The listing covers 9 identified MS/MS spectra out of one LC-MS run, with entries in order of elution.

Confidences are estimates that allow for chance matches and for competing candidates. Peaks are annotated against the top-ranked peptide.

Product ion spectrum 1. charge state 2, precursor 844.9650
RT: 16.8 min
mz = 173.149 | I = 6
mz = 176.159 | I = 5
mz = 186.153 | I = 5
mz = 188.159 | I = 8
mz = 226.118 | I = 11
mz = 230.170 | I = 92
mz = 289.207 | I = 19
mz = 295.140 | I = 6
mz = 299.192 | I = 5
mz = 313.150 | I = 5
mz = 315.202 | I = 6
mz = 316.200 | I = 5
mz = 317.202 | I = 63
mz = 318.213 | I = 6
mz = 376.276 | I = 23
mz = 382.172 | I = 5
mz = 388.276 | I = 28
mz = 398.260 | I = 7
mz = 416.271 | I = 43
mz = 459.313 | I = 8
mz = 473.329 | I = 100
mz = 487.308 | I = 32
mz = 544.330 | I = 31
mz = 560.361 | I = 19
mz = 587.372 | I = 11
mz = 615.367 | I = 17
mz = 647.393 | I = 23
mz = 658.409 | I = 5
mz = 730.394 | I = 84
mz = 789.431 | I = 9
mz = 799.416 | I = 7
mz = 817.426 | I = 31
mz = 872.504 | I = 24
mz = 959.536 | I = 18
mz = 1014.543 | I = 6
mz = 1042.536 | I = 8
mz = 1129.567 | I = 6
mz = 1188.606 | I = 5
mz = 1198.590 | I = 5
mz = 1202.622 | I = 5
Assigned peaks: {"226.118": "int(PQ)", "230.170": "whole tag", "289.207": "a1", "295.140": "int(SPQ-H2O)", "313.150": "int(SPQ)", "317.202": "b1", "376.276": "y1", "388.276": "a2", "398.260": "b2-H2O", "416.271": "b2", "459.313": "a3", "473.329": "y2", "487.308": "b3", "544.330": "b4", "560.361": "y3", "587.372": "a5", "615.367": "b5", "647.393": "y4", "730.394": "b6", "789.431": "a7", "799.416": "b7-H2O", "817.426": "b7", "872.504": "y6", "959.536": "y7", "1014.543": "a9", "1042.536": "b9", "1129.567": "b10", "1198.590": "b11-H2O", "1202.622": "y10"}
Rank 1: (tmt)-SVAGADSPQSSPK(tmt) - very high
Monoisotopic mass: 1687.9147 Da
Precursor mass error: +0.5 ppm

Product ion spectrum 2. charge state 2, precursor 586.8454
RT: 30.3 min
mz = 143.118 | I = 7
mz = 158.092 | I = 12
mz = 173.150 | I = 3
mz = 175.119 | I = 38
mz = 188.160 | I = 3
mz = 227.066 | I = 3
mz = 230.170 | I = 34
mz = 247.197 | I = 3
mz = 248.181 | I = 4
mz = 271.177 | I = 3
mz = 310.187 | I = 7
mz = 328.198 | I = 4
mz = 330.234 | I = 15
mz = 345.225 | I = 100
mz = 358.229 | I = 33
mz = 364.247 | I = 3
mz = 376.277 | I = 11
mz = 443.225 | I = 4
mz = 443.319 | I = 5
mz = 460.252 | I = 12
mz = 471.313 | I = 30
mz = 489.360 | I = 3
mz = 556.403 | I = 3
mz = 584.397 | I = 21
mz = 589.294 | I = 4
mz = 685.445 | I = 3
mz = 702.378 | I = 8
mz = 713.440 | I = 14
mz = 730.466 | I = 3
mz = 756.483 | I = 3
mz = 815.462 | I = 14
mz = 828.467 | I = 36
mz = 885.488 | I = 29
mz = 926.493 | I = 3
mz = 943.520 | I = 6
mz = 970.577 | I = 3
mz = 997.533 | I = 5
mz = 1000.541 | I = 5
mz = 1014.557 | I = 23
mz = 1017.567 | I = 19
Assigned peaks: {"158.092": "y1-NH3", "175.119": "y1", "230.170": "whole tag", "271.177": "y2-NH3", "328.198": "y3-NH3", "330.234": "a1", "345.225": "y3", "358.229": "b1", "443.225": "y4-NH3", "443.319": "a2", "460.252": "y4", "471.313": "b2", "556.403": "a3", "584.397": "b3", "589.294": "y5", "685.445": "a4", "702.378": "y6", "713.440": "b4", "815.462": "y7", "828.467": "b5", "885.488": "b6"}
Rank 1: (tmt)-QLLEDGIR - very high
Monoisotopic mass: 1171.6764 Da
Precursor mass error: -0.1 ppm

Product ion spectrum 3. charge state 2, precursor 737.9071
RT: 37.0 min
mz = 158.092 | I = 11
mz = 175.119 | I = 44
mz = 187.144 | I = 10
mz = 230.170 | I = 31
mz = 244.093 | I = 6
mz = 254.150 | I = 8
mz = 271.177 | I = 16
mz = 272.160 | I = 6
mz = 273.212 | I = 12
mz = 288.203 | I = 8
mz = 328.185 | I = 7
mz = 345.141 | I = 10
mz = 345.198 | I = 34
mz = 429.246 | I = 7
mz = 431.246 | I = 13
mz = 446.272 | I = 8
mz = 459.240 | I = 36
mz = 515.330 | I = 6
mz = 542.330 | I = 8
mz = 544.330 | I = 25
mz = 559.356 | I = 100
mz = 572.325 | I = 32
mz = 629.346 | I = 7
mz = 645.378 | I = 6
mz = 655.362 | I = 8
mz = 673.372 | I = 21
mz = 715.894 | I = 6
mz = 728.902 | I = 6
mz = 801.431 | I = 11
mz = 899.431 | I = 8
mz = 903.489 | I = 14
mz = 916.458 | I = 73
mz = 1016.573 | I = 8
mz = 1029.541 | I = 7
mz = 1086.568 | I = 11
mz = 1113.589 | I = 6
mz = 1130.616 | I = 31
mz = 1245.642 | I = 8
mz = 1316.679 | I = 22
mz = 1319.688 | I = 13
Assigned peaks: {"158.092": "y1-NH3", "175.119": "y1", "230.170": "whole tag", "244.093": "int(QD)", "254.150": "int(LGT-H2O)", "271.177": "y2-NH3", "272.160": "int(LGT)", "288.203": "y2", "345.141": "int(TQD)", "345.198": "b1", "429.246": "y4-NH3", "431.246": "a2", "446.272": "y4", "459.240": "b2", "542.330": "y5-NH3", "544.330": "a3", "559.356": "y5", "572.325": "b3", "645.378": "a4", "655.362": "b4-H2O", "673.372": "b4", "728.902": "precursor-H2O²⁺", "801.431": "b5", "899.431": "b6-NH3", "903.489": "y8", "916.458": "b6", "1016.573": "y9", "1029.541": "b7", "1086.568": "b8", "1113.589": "y10-NH3", "1130.616": "y10"}
Rank 1: (tmt)-DNLTQDLGTLR - very high
Monoisotopic mass: 1473.7990 Da
Precursor mass error: +0.4 ppm
Organism: Rattus norvegicus

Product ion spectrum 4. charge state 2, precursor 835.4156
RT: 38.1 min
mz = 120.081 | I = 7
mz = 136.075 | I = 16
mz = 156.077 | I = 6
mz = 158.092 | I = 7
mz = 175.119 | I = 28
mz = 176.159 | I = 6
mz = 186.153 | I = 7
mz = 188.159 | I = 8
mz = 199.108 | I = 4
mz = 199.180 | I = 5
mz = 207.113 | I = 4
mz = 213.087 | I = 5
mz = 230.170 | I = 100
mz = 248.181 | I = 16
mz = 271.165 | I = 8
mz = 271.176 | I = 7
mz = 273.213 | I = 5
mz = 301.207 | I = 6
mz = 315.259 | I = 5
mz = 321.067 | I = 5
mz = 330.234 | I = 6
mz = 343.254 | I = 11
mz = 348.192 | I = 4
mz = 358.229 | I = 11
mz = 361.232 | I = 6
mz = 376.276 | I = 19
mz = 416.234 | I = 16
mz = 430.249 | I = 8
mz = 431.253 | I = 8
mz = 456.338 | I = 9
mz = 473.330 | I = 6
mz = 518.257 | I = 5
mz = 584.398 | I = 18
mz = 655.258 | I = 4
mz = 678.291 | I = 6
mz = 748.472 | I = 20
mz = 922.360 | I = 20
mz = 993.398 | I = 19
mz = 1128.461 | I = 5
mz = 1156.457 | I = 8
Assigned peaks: {"136.075": "Y immonium", "158.092": "y1-NH3", "175.119": "y1", "230.170": "whole tag", "271.176": "y2-NH3", "330.234": "a1", "348.192": "int(AYL)", "358.229": "b1", "518.257": "b2", "678.291": "b3", "748.472": "y6", "922.360": "b5", "993.398": "b6", "1128.461": "a7", "1156.457": "b7"}
Rank 1: (tmt)-QC(cam)C(cam)EDAYLILR - very high
Monoisotopic mass: 1668.8167 Da
Precursor mass error: -0.0 ppm
Organism: Rattus norvegicus

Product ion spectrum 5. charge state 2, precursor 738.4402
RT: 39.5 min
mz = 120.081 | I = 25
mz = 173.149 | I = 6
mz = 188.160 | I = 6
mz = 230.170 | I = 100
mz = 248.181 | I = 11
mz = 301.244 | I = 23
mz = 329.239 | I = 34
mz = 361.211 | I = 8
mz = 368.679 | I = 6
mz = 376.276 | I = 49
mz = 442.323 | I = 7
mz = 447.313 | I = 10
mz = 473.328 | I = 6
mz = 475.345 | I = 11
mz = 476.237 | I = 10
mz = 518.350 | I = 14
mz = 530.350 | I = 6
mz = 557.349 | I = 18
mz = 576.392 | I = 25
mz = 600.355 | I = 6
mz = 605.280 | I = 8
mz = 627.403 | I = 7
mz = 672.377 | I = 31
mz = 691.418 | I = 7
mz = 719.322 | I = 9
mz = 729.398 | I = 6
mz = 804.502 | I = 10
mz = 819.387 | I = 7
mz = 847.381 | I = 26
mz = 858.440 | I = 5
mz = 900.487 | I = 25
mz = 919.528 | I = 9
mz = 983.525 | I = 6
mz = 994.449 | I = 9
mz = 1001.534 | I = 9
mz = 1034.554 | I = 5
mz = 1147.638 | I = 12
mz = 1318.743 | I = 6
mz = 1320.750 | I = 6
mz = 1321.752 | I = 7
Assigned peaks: {"230.170": "whole tag", "301.244": "a1", "329.239": "b1", "376.276": "y1", "442.323": "b2", "475.345": "y2", "557.349": "b3", "576.392": "y3", "672.377": "b4", "691.418": "y4", "804.502": "y5", "900.487": "b6", "919.528": "y6", "983.525": "b7-H2O", "1001.534": "b7", "1034.554": "y7", "1147.638": "y8"}
Rank 1: (tmt)-VIDDLDTVK(tmt) - very high
Monoisotopic mass: 1474.8649 Da
Precursor mass error: +0.7 ppm
Organism: Rattus norvegicus

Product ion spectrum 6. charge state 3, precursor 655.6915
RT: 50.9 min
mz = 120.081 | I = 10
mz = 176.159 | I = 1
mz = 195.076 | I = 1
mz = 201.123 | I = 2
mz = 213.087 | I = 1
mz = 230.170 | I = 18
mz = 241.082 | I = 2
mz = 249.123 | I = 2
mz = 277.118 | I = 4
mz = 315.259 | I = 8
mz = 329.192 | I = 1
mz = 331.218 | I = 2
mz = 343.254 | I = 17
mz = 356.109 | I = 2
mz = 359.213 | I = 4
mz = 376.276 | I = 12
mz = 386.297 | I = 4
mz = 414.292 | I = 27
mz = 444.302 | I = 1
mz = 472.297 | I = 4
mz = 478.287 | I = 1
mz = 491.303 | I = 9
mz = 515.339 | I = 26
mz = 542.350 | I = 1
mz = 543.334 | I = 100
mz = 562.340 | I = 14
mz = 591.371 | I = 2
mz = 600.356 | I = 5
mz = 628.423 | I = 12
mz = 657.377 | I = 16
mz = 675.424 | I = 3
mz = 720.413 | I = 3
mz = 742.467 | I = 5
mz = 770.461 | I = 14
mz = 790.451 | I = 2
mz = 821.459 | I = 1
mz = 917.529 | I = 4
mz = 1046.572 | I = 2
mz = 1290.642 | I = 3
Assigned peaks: {"120.081": "F immonium", "230.170": "whole tag", "331.218": "a1", "359.213": "b1", "376.276": "y1", "444.302": "a2", "472.297": "b2", "491.303": "y2", "562.340": "y3", "600.356": "b3", "657.377": "b4", "675.424": "y4", "742.467": "a5", "770.461": "b5", "790.451": "y5", "917.529": "b6", "1046.572": "b7", "1290.642": "b9"}
Rank 1: (tmt)-EIQGLFEEDIADK(tmt) - very high
Monoisotopic mass: 1964.0508 Da
Precursor mass error: +0.9 ppm
Organism: Rattus norvegicus

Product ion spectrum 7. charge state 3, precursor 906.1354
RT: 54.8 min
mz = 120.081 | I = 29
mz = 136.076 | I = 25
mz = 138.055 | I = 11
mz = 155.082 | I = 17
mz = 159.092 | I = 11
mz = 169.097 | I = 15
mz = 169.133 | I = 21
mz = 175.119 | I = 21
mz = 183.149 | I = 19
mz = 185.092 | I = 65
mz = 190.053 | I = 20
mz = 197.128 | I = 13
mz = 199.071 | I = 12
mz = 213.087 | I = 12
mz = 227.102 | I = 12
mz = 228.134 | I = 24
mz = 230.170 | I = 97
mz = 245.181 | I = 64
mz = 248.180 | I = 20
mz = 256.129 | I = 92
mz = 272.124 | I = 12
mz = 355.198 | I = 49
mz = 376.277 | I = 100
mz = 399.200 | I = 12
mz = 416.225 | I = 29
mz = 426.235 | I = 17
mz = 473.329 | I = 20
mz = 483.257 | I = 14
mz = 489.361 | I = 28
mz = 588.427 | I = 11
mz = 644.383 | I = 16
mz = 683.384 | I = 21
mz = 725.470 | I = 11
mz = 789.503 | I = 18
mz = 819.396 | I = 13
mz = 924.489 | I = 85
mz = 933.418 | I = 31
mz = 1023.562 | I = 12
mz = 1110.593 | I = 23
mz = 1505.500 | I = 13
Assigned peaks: {"155.082": "int(GP)", "169.133": "int(VP-CO)", "175.119": "y1", "185.092": "b2", "197.128": "int(VP)", "228.134": "a3", "256.129": "b3", "272.124": "int(EAA)", "355.198": "b4", "399.200": "y4-NH3", "416.225": "y4", "426.235": "b5", "483.257": "b6", "683.384": "y7", "924.489": "y10", "1023.562": "y11", "1110.593": "y12"}
Rank 1: (ac)-AAAVAGPLAAGGEEAAASVSVPGSPGLPGSR - high
Monoisotopic mass: 2715.3828 Da
Precursor mass error: +0.6 ppm

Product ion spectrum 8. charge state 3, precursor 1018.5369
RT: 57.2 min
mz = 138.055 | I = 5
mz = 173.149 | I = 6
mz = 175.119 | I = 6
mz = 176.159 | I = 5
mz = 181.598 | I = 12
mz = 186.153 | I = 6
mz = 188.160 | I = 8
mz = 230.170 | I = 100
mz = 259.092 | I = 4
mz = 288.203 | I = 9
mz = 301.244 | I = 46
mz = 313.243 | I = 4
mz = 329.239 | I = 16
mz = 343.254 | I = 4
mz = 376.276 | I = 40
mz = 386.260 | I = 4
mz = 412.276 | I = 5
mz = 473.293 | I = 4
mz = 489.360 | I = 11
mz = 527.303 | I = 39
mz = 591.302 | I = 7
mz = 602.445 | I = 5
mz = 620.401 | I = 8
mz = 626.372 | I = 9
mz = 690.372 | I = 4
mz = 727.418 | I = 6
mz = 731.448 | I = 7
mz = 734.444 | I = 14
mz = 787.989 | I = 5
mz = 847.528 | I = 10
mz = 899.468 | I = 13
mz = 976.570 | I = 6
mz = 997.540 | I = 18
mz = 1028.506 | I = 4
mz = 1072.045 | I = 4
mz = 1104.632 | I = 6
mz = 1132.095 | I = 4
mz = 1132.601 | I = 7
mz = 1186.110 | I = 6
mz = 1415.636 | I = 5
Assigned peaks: {"230.170": "whole tag", "301.244": "a1", "329.239": "b1", "376.276": "y1", "412.276": "b2-CH4SO", "489.360": "y2", "527.303": "b3-CH4SO", "591.302": "b3", "620.401": "y3", "626.372": "b4-CH4SO", "690.372": "b4", "727.418": "b5-CH4SO", "731.448": "y8²⁺", "734.444": "y4", "787.989": "y9²⁺", "847.528": "y5", "899.468": "b7-CH4SO", "976.570": "y6", "1028.506": "b8-CH4SO", "1104.632": "y7", "1132.095": "y15²⁺", "1132.601": "y15²⁺+i", "1415.636": "b11-CH4SO"}
Rank 1: (tmt)-VM(ox)DVTGDEEEEIK(tmt)QEINMLK(tmt) - very high
Monoisotopic mass: 3052.5917 Da
Precursor mass error: -0.9 ppm
Organism: Rattus norvegicus

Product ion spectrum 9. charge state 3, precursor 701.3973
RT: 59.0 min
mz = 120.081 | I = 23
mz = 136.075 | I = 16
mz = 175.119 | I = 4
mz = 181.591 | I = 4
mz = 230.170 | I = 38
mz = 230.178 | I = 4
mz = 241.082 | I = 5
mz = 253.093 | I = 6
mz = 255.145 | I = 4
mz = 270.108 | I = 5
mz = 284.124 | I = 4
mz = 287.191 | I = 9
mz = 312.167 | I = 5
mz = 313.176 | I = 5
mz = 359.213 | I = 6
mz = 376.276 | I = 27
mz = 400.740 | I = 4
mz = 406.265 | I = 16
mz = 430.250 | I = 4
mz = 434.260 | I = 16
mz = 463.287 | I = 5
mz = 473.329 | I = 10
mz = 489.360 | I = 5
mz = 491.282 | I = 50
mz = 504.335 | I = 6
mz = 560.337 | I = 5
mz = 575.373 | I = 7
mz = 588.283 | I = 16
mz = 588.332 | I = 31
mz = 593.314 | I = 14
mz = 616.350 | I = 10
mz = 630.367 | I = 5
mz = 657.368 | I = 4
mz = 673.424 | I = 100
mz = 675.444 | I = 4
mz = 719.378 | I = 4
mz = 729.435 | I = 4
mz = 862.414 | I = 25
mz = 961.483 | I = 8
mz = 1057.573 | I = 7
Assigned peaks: {"230.170": "whole tag", "376.276": "y1", "473.329": "a3", "504.335": "y2", "575.373": "y3", "616.350": "b4", "729.435": "b5", "1057.573": "b9"}
Rank 1: (tmt)-TVADLAAADLEEVAQK(tmt) - high
Monoisotopic mass: 2101.1672 Da
Precursor mass error: +1.3 ppm
Organism: Rattus norvegicus

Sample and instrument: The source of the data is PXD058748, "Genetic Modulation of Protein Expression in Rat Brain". The analysed material came from Rattus norvegicus. Sample details: material: whole brain. The digestion used trypsin. Measured on Orbitrap Fusion (HCD).